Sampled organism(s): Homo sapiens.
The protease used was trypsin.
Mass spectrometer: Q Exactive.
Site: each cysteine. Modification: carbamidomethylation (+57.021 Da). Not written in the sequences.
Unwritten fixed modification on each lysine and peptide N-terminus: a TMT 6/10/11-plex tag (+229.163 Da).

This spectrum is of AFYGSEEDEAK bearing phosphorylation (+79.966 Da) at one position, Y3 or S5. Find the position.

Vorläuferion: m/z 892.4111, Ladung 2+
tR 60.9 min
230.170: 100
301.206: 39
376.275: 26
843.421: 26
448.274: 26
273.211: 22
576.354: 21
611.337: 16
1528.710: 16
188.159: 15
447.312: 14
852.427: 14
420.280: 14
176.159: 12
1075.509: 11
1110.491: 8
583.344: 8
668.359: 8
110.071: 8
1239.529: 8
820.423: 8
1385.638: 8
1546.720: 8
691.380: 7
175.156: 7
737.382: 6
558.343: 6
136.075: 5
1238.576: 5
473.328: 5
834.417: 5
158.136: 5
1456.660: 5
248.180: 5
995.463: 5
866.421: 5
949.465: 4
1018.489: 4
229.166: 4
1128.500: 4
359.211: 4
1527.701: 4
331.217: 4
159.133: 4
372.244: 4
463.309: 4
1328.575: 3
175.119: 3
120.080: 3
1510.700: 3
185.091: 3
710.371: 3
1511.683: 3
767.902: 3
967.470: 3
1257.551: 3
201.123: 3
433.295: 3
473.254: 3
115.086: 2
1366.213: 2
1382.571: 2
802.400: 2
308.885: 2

Checked against b3 at 611.337 and b4 at 668.359: S5 fits, no fit for Y3. The modification resides on S5; written in full, AFYGS(+79.97)EEDEAK.

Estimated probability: 99%
Fragment annotation: {"120.080": "imm F", "136.075": "imm Y", "230.170": "whole tag", "273.211": "a1", "301.206": "b1", "376.275": "y1", "420.280": "a2", "447.312": "y2", "448.274": "b2", "558.343": "y3-H2O", "576.354": "y3", "583.344": "a3", "611.337": "b3", "668.359": "b4", "691.380": "y4", "737.382": "b5-H3PO4", "820.423": "y5", "843.421": "precursor-H3PO4²⁺", "866.421": "b6-H3PO4", "949.465": "y6", "995.463": "b7-H3PO4", "1018.489": "y7-H3PO4", "1075.509": "y8-H3PO4", "1110.491": "b8-H3PO4", "1238.576": "y9-H3PO4", "1239.529": "b9-H3PO4", "1385.638": "y10-H3PO4"}